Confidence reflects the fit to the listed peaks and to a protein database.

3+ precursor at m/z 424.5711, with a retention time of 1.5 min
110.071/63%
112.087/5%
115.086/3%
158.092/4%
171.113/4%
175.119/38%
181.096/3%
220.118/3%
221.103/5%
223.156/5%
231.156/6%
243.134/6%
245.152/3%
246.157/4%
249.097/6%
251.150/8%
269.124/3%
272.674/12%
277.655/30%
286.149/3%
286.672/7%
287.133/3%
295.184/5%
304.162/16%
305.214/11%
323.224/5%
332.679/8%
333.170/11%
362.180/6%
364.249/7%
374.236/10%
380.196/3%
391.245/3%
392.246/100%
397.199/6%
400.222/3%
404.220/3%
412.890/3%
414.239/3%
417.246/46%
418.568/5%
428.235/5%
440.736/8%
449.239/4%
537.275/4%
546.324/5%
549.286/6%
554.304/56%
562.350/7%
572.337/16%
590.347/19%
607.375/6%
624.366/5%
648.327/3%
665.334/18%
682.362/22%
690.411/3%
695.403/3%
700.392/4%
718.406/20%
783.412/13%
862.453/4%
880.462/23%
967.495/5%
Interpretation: (tmtpro)-SPTQHLER, confident, 99%
Mods: a TMTpro tag on the N-terminus
Elemental formula: C48[13C]7H91N15[15N]2O17
Calculated mass: 1270.6954 Da
Precursor error: -3.1 ppm
Cleavages seen: 7 of 7
Source protein: CYFIP-related Rac1 interactor B (CYRIB, Q9NUQ9)
Protein positions: 117-124
Protein's organism: Homo sapiens
Measured neutral mass: 1270.691 Da
Cleavage: one end was not made by the enzyme
Identified fragments:
- 175.119: y1
- 304.162: y2
- 417.246: y3
- 554.304: y4
- 277.655: y4 2+
- 682.362: y5
- 783.412: y6
- 880.462: y7
- 440.736: y7 2+
- 392.246: b1
- 590.347: b3
- 718.406: b4
- 428.235: b5 2+
- 158.092: y1-NH3
- 286.149: y2-H2O
- 287.133: y2-NH3
- 400.222: y3-NH3
- 537.275: y4-NH3
- 665.334: y5-NH3
- 332.679: y5-H2O 2+
- 333.170: y5-NH3 2+
- 862.453: y7-H2O
- 572.337: b3-H2O
- 700.392: b4-H2O
- 364.249: a1
- 562.350: a3
- 690.411: a4
- 418.568: parent-H2O 3+
- 223.156: internal HL-CO
- 243.134: internal LE
- 251.150: internal HL
- 110.071: immonium H
- 112.087: immonium R-NH3
- 305.214: tag ion

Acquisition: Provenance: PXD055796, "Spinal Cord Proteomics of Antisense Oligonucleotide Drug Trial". The sample comes from Homo sapiens. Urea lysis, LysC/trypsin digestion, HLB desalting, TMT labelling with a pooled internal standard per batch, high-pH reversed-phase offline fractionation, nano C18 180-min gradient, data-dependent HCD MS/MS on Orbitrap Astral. The sample: run type: fraction series; material: spinal cord tissue; extract: high-pH reversed-phase peptide fraction; fraction: 56. Cleavage enzyme: trypsin. Recorded with HCD fragmentation (instrument: Orbitrap Astral).